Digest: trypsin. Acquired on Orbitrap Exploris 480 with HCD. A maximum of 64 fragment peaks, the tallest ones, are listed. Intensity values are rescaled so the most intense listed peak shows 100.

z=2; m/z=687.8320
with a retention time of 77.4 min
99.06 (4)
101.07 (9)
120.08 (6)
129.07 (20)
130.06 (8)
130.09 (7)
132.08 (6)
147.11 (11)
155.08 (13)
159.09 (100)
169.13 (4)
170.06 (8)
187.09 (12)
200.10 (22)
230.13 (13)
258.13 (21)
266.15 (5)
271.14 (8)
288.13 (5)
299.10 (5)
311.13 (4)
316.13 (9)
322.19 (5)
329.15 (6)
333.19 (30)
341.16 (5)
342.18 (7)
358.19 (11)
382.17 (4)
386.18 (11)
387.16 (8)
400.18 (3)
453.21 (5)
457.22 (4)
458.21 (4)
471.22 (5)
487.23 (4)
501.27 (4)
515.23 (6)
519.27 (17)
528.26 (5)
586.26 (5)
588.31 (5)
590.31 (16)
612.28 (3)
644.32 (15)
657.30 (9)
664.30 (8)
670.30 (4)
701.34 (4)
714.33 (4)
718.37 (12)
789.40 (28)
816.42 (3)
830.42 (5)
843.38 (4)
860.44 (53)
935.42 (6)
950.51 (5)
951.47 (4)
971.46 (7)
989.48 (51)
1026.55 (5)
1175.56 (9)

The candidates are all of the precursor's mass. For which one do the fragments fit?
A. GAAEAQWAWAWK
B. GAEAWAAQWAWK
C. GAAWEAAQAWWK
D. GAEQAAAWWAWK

Answer: C
Match counts for b and y ions: 9 for A, 11 for B, 15 for C and 5 for D.

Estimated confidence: 99%
Explained peaks: immonium W at 159.09, y7+ at 860.44, y8+ at 989.48, y2+ at 333.19, y6+ at 789.40, b3+ at 200.10, int. AW at 258.13, b2+ at 129.07, y3+ at 519.27, y4+ at 590.31, int. AW-CO at 230.13, y5+ at 718.37, a4+ at 358.19, b4+ at 386.18, y1+ at 147.11, int. WE at 316.13, y9+ at 1175.56, a2+ at 101.07, b7+ at 657.30, int. AWE at 387.16, int. AAQ at 271.14, int. AAQA at 342.18, y1-NH3+ at 130.09, b5+ at 515.23, b6+ at 586.26, int. WE-CO at 288.13, int. AQAW at 457.22, y5-NH3+ at 701.34, a5+ at 487.23, int. EAAQ at 400.18
Likely interfering peptide: KDPNFGFEVPVSVPGVEDK, 3+, precursor 687.35. Ions: y6+ at 644.32, y8+ at 830.42, b8+ at 935.42, y10+ at 1026.55